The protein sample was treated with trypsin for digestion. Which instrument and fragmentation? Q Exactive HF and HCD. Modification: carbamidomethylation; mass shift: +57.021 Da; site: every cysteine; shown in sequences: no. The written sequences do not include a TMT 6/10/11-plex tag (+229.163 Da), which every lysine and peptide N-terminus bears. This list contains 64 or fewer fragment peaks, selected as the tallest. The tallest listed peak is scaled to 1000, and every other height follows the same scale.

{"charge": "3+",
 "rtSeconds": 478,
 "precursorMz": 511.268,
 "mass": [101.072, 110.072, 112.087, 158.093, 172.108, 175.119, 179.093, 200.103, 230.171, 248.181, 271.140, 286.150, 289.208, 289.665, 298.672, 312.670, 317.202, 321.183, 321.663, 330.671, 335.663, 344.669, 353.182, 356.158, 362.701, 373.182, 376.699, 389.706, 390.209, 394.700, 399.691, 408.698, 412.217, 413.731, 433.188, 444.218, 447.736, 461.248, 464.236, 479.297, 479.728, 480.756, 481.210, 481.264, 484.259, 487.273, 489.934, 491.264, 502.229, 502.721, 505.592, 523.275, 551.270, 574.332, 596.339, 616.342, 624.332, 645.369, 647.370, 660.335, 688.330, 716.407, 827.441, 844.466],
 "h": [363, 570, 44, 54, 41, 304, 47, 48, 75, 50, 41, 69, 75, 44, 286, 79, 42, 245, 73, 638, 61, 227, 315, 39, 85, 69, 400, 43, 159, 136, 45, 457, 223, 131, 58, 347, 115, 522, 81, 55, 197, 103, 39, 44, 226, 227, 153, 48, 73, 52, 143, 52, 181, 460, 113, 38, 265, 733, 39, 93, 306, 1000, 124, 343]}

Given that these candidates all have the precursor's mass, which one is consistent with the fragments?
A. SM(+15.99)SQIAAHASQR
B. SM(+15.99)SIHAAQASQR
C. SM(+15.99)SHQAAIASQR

The peptide is SM(+15.99)SHQAAIASQR (C). Matched b and y ions stand at 7 for A, 9 for B and 15 for C.

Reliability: 0.99
Marked peaks: 175.12 y1 | 390.21 y3 | 461.25 y4 | 574.33 y5 | 645.37 y6 | 716.41 y7 | 844.47 y8 | 491.26 y9++ | 317.20 b1 | 464.24 b2 | 551.27 b3 | 688.33 b4 | 344.67 b4++ | 408.70 b5++ | 444.22 b6++ | 158.09 y1-NH3 | 286.15 y2-NH3 | 373.18 y3-NH3 | 827.44 y8-NH3 | 413.73 y8-H2O++ | 487.27 b3-CH4SO | 624.33 b4-CH4SO | 335.66 b4-H2O++ | 399.69 b5-H2O++ | 289.21 a1 | 523.28 a3 | 660.34 a4 | 489.93 precursor-CH4SO+++ | 505.59 precursor-NH3+++ | 172.11 int. QA-CO | 200.10 int. QA | 271.14 int. QAA | 101.07 imm. Q | 110.07 imm. H | 112.09 imm. R-NH3 | 230.17 intact tag